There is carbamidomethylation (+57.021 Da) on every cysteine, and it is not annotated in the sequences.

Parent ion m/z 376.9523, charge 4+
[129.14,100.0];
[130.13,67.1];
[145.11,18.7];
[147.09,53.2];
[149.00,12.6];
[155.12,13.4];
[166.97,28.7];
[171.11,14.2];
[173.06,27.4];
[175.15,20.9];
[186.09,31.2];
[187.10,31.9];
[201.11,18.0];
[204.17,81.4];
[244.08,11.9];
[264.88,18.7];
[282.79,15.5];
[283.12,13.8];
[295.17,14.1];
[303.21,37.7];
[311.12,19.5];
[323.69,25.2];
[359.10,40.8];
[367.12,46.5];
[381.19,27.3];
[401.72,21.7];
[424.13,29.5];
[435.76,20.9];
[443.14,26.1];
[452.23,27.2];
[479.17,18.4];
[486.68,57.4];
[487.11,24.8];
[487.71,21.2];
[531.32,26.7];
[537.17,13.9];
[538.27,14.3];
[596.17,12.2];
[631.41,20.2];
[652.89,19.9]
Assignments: no assignments
Peptide matches: not identified
Precursor neutral mass: 1503.780 Da

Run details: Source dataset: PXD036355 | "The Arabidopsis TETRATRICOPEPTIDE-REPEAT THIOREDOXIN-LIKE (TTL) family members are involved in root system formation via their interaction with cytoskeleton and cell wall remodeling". Species of origin: Arabidopsis thaliana. Conditions of this sample: material: seedlings (2-week-old); extract: anti-GFP immunoprecipitate. For digestion, trypsin was used. Instrument: Orbitrap Fusion. The fragment scans are low resolution (about ±0.5 m/z).